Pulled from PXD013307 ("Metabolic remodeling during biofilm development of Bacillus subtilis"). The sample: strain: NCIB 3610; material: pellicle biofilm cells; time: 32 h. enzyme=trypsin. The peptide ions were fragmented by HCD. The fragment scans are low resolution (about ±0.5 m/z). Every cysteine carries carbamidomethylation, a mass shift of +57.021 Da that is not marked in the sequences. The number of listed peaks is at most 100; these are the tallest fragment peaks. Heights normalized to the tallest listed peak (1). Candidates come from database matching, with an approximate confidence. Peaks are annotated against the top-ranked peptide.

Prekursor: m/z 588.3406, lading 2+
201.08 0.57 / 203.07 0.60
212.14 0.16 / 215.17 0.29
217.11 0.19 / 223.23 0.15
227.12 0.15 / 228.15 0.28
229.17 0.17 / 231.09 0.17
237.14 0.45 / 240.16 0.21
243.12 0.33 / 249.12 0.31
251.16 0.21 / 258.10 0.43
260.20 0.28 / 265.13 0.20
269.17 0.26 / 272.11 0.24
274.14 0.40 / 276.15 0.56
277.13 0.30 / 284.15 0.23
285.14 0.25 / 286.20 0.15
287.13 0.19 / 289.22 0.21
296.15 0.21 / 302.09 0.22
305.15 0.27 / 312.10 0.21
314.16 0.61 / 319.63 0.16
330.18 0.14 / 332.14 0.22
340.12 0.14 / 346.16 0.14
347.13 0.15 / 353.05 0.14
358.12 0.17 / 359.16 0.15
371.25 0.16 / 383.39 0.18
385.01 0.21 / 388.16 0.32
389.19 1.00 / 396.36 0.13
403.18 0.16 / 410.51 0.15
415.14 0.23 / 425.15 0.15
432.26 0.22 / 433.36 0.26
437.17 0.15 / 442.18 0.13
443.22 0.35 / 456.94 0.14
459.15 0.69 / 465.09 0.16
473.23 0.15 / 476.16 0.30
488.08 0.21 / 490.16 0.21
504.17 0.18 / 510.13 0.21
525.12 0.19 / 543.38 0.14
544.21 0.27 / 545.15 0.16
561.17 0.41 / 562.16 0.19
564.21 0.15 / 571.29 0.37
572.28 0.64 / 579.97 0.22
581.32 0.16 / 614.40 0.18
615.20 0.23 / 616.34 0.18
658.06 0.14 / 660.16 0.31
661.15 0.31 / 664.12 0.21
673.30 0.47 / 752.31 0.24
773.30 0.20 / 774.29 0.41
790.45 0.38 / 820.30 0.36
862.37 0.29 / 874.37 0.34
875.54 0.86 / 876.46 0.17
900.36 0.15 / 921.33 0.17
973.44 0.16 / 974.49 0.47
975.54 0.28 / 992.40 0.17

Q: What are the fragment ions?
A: 260.20 is y2, 432.26 is y4, 561.17 is y5, 660.16 is y6, 773.30 is y7, 874.37 is y8, 973.44 is y9, 203.07 is b2, 302.09 is b3, 403.18 is b4, 615.20 is b6, 284.15 is b3-H2O, 385.01 is b4-H2O, 274.14 is a3, 562.16 is y5 isotope

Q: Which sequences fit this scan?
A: AMVTLVETALK
Confidence: 99%